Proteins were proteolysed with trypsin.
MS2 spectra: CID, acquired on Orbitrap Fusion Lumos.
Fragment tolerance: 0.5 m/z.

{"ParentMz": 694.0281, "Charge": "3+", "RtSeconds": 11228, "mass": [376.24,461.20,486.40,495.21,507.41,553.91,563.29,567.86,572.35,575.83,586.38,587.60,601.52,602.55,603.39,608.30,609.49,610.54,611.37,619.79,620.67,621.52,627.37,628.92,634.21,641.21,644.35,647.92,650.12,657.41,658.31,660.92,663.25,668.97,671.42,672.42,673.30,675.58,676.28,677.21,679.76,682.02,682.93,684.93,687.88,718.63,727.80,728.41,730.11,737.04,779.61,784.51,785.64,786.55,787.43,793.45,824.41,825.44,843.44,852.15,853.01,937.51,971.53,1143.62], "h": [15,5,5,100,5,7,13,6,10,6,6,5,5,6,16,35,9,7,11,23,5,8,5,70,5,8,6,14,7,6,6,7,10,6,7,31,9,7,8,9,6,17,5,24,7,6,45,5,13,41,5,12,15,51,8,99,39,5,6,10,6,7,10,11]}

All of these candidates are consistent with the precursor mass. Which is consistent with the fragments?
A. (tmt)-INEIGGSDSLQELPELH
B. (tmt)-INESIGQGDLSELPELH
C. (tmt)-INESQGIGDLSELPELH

Candidate B. b and y ion matches: 6 for A, 13 for B and 10 for C.

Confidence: confident, 99%
What each peak is: {"495.21": "y4", "563.29": "b9-H2O²⁺", "572.35": "b9²⁺", "586.38": "b3", "608.30": "y5", "609.49": "y5 isotope", "619.79": "y11²⁺ or b10-H2O²⁺", "628.92": "b10²⁺", "647.92": "y12²⁺", "663.25": "b11-H2O²⁺", "672.42": "b11²⁺", "727.80": "b12-H2O²⁺", "737.04": "b12²⁺", "784.51": "b13-H2O²⁺", "786.55": "b5", "787.43": "b5 isotope", "793.45": "b13²⁺", "824.41": "y7", "843.44": "b6", "937.51": "y8", "971.53": "b7", "1143.62": "b9"}